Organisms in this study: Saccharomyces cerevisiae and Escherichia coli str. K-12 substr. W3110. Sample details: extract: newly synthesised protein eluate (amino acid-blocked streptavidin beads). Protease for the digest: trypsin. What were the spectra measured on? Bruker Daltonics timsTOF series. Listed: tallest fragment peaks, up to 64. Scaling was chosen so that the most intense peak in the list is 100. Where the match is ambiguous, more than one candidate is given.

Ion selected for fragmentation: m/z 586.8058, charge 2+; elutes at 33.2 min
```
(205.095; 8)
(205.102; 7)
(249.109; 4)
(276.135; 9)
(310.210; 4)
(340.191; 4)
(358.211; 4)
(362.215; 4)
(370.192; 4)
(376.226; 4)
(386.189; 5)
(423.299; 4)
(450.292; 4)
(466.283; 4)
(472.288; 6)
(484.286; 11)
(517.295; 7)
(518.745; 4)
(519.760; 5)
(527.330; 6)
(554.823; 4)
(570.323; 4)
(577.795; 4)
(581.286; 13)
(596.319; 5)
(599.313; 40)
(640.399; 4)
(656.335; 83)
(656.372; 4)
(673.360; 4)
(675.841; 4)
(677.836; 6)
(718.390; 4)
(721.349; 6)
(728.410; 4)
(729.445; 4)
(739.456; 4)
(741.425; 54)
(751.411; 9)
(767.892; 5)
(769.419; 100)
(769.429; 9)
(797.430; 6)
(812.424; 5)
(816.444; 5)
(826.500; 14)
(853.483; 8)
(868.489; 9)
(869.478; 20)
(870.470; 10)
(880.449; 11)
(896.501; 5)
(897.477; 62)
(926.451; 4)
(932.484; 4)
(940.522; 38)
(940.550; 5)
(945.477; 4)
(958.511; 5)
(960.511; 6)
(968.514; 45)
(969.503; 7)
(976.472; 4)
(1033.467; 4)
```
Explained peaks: y1+ +W (205.095), y2+ +A (276.135), b4+ (484.286), b5+ +D (599.313), b6+ +G (656.335), b7+ +I (769.419), b8+ +Q (897.477), b9+ +A (968.514), b7-H2O+ (751.411), b8-NH3+ (880.449), a7+ (741.425), a8+ (869.478), a9+ (940.522), precursor-H2O++ (577.795)
Best hit: RVEVDGIQAW [almost certain]
Elemental formula: C52H81N15O16
Precursor mass error: -1.3 ppm
Peptide ends: one end was not made by the enzyme
Order taken from the database: R1-V4